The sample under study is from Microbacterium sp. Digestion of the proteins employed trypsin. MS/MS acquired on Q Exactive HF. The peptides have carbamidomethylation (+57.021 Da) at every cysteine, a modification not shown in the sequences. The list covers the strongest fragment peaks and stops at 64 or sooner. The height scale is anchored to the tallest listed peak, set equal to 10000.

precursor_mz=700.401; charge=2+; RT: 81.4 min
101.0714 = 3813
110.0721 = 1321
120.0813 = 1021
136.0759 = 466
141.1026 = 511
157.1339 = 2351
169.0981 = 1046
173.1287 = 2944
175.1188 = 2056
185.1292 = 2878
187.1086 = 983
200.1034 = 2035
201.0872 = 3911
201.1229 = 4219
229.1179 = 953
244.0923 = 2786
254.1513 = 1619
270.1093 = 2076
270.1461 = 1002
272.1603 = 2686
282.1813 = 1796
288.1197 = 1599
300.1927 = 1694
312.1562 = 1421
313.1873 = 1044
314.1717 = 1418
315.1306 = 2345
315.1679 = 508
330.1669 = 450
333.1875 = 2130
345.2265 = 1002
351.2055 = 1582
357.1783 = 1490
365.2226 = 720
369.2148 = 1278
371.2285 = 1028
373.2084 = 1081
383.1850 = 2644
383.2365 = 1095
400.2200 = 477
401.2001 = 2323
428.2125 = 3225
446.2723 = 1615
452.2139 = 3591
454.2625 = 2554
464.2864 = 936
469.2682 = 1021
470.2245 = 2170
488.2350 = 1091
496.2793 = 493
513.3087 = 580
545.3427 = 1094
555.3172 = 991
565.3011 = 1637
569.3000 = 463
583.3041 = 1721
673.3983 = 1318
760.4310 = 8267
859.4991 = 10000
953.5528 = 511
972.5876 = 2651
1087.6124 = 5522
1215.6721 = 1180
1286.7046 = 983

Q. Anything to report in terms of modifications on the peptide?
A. None.

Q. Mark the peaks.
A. 175.12 is y1, 333.19 is y3, 446.27 is y4, 545.34 is y5, 673.40 is y6, 760.43 is y7, 859.50 is y8, 972.59 is y9, 1087.61 is y10, 1215.67 is y11, 1286.70 is y12, 185.13 is b2, 313.19 is b3, 428.21 is b4, 157.13 is a2, 400.22 is a4, 254.15 is int LGT-18, 272.16 is int LGT, 282.18 is int IVS-18, 300.19 is int IVS, 315.13 is int AQD, 315.17 is int VSQ, 357.18 is int QDI, 371.23 is int VLGT, 101.07 is Q immonium

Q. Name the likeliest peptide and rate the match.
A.
  IAQDIVSQVLGTR 99%

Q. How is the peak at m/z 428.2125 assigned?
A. m/z 428.2125 corresponds to b4, i.e. the first 4 residues (IAQD), charge 1+.

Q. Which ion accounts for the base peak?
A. m/z 859.4991, ion y8, the last 8 residues (VSQVLGTR), charge 1+.